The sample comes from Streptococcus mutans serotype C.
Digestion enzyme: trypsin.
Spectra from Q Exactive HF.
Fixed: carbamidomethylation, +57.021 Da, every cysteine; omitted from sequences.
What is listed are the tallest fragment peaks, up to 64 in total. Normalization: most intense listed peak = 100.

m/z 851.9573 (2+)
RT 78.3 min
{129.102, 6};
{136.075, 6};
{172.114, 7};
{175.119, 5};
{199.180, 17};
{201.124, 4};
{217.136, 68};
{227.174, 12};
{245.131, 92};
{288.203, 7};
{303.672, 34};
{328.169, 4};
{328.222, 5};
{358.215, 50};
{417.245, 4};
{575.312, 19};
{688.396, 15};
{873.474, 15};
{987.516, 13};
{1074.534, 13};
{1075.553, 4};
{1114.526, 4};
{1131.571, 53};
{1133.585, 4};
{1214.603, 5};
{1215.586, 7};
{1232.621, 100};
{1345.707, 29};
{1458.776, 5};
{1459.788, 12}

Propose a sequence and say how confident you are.
1) MILITGSNGQLGTELR | 99%

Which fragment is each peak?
[(175.119, "y1"), (199.180, "int(IL-28)"), (217.136, "a2"), (227.174, "int(IL)"), (245.131, "b2"), (288.203, "y2"), (328.222, "int(LIT)"), (358.215, "b3"), (417.245, "y3"), (575.312, "y5"), (688.396, "y6"), (873.474, "y8"), (987.516, "y9"), (1131.571, "y11"), (1214.603, "y12-18"), (1215.586, "y12-17"), (1232.621, "y12"), (1345.707, "y13"), (1458.776, "y14")]

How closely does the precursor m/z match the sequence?
By calculation the m/z is 851.9615, which means an error of -4.9 ppm.